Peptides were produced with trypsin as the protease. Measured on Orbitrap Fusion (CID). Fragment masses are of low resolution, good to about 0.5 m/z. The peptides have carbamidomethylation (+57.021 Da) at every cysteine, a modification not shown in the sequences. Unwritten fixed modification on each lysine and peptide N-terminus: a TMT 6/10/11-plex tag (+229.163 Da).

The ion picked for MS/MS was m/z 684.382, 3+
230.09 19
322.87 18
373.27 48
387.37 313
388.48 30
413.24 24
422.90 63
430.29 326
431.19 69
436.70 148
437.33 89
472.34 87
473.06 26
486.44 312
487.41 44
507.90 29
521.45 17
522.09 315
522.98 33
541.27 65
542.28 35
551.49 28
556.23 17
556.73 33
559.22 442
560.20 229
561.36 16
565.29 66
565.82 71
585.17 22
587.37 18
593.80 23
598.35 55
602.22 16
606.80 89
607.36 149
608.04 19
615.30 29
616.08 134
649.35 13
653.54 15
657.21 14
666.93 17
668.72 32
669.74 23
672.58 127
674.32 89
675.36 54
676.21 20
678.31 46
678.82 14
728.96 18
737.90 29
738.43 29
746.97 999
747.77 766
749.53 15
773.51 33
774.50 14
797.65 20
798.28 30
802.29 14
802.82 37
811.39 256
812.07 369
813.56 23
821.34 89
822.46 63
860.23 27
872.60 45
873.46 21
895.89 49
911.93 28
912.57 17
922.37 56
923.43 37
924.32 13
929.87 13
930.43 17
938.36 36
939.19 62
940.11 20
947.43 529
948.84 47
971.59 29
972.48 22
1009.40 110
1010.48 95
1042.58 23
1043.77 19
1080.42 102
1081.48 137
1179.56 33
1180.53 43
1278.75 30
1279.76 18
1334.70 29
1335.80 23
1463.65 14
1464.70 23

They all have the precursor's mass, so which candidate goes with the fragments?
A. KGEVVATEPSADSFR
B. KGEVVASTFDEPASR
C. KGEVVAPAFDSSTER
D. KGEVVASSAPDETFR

B, KGEVVASTFDEPASR. The b and y ions that match come to 18 for A, 27 for B, 17 for C and 20 for D.

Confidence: 0.99
Peak assignments: b10^2 746.97 | y5 559.22 | y4 430.29 | b6^2 522.09 | b3^2 387.37 | b5^2 486.44 | b11^2 811.39 | b4^2 436.70 | b8^2 616.08 | y9 1009.40 | y10 1080.42 | y7 821.34 | b8-18^2 606.80 | y6 674.32 | y4 isotope 431.19 | b7^2 565.29 | b14^2 939.19 | y8 922.37 | b4 872.60 | y8 isotope 923.43 | b3 773.51 | y11 1179.56 | b10-18^2 737.90 | b5 971.59 | y4-17 413.24 | y14 1464.70 | b6 1042.58 | b5 isotope 972.48 | b4 isotope 873.46 | b6 isotope 1043.77 | b1 587.37 | b3 isotope 774.50